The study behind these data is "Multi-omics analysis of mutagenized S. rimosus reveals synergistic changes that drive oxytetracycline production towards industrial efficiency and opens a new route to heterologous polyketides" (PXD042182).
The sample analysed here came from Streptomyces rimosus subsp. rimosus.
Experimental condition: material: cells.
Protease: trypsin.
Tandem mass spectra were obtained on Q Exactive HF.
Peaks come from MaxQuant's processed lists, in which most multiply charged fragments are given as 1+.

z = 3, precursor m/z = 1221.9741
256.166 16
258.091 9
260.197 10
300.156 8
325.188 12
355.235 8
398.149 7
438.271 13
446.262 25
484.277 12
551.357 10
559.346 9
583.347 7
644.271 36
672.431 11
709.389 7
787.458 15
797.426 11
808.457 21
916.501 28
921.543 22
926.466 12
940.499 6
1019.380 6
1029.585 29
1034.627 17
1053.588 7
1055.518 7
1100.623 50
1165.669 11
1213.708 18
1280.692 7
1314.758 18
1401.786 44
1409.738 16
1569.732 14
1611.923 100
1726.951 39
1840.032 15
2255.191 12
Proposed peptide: AIAVEPQVLLMDEPC[Carbamidomethyl]SALDPISTLAIEDLIGELK, 0.99
Elemental formula: C162H271N37O54S2 | Matched intensity: 90% | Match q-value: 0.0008 | Organism: Streptomyces rimosus | Residues whose order the peaks leave open: A1-A3, P6-Q7, P14-A17, P20-I21, G31-E32, L33-K34
Fragment ions:
| m/z | ion |
|---|---|
| 260.197 | y2 |
| 446.262 | y4 |
| 559.346 | y5 |
| 672.431 | y6 |
| 787.458 | y7 |
| 916.501 | y8 |
| 1029.585 | y9 |
| 1100.623 | y10 |
| 1213.708 | y11 |
| 1314.758 | y12 |
| 1401.786 | y13 |
| 1611.923 | y15 |
| 1726.951 | y16 |
| 1840.032 | y17 |
| 2255.191 | y21 |
| 256.166 | b3 |
| 355.235 | b4 |
| 484.277 | b5 |
| 709.389 | b7 |
| 808.457 | b8 |
| 921.543 | b9 |
| 1034.627 | b10 |
| 1165.669 | b11 |
| 1280.692 | b12 |
| 1409.738 | b13 |
| 258.091 | int. PC[Carbamidomethyl] |
| 300.156 | int. AVE |
| 325.188 | int. PQV |
| 438.271 | int. PQVL |
| 551.357 | int. PQVLL |
| 583.347 | int. PISTLA |
| 644.271 | int. PC[Carbamidomethyl]SALD |